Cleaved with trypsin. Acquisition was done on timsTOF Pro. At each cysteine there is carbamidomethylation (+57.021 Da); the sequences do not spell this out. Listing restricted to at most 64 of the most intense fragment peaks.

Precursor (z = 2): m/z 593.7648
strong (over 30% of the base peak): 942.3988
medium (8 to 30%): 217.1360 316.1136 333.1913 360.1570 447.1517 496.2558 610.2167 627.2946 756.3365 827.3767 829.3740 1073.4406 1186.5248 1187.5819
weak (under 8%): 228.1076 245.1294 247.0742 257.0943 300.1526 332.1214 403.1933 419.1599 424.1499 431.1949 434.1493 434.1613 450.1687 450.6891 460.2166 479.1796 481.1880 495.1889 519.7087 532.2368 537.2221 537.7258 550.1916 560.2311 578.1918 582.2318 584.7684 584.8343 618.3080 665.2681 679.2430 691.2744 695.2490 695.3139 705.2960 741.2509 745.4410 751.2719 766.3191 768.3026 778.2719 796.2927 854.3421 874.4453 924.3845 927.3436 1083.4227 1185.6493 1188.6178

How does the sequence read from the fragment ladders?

The precursor sits at m/z 593.7648 with charge 2+, so the neutral mass is 1185.515 Da.

y ladder as read from the C-terminus, with water plus a proton (19.018) as the base:
y2 333.1913: +314.1735 = possibly K + W
y3 496.2558: +163.0645 = Y
y4 627.2946: +131.0388 = M
y5 756.3365: +129.0419 = E
y6 827.3767: +71.0402 = A
y7 942.3988: +115.0221 = D
y8 1073.4406: +131.0418 = M
The last y ion falls 113.08 short of MH+, which corresponds to L/I

b series from the N-terminal end, starting value H+ (1.007):
b2 245.1294: +244.1221 = possibly F + P, or L/I + M
b3 360.1570: +115.0276 = D
b4 431.1949: +71.0379 = A
b5 560.2311: +129.0362 = E
b6 691.2744: +131.0433 = M
b7 854.3421: +163.0677 = Y
Remainder from the last b ion to MH+ minus water: 314.17 = possibly K + W

What the steps support is LMDAEMY{314.1735}; they leave the rest open. L = Leu or Ile.

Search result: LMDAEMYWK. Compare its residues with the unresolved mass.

314.1735 = WK (calculated 314.174)
The whole peptide comes to 1185.520 Da, against 1185.515 measured.

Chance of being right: 0.99
Peaks accounted for: y2 = 333.1913 | y3 = 496.2558 | y4 = 627.2946 | y5 = 756.3365 | y6 = 827.3767 | y7 = 942.3988 | y8 = 1073.4406 | y8²⁺ = 537.2221 | b2 = 245.1294 | b3 = 360.1570 | b4 = 431.1949 | b5 = 560.2311 | b6 = 691.2744 | b7 = 854.3421 | y7-H2O = 924.3845 | a2 = 217.1360 | p-H2O²⁺ = 584.7684 | p = 1186.5248 | MD internal = 247.0742 | DAE internal = 316.1136 | EMY internal = 424.1499 | MDAE internal = 447.1517 | MYW internal = 481.1880 | AEMY internal = 495.1889